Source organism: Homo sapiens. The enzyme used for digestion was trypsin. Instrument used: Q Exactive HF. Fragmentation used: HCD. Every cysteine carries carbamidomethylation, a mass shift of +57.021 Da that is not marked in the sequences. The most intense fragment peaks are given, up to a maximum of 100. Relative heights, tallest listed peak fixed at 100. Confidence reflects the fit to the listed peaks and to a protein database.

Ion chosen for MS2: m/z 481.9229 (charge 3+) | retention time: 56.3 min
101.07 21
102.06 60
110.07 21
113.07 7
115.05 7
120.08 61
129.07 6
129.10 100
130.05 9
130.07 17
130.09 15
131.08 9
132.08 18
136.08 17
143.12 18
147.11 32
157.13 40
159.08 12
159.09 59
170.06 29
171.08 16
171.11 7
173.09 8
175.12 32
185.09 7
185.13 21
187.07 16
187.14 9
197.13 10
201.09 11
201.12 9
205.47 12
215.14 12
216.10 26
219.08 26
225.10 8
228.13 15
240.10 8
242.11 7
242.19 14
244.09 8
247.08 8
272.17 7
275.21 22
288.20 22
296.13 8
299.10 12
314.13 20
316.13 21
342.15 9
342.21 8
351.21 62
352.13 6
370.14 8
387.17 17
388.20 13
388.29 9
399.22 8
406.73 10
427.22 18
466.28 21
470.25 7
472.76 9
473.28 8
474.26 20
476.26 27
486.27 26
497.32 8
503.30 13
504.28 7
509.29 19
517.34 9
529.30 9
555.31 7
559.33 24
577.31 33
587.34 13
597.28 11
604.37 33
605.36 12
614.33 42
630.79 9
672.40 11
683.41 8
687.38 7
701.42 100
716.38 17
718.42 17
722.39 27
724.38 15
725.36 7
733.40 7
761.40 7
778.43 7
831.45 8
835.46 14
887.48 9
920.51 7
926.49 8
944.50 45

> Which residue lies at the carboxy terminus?
Lysine (K)

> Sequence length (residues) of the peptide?
Residue count: 13.

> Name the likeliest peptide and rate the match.
1. WEALGGEPSEIKK (confidence 99%)

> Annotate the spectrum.
immonium E = 102.06; y1-H2O = 129.10; y1-NH3 = 130.09; y1 = 147.11; immonium W = 159.09; int LGG = 228.13; int GGE = 244.09; y2 = 275.21; int EPS-H2O = 296.13; int EPS = 314.13; b2 = 316.13; y6-H2O^2 = 342.21; y6^2 = 351.21; b3 = 387.17; y3 = 388.29; y7-H2O^2 = 406.73; int PSEI = 427.22; y9^2 = 472.76; y4 = 517.34; y10^2 = 529.30; int PSEIK = 555.31; y5-NH3 = 587.34; y5 = 604.37; y6-H2O = 683.41; y6 = 701.42; y8 = 887.48; y9-H2O = 926.49; y9 = 944.50

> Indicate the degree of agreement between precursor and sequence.
We calculate m/z 481.9208, so the error is +4.4 ppm.

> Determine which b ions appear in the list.
b2 and b3.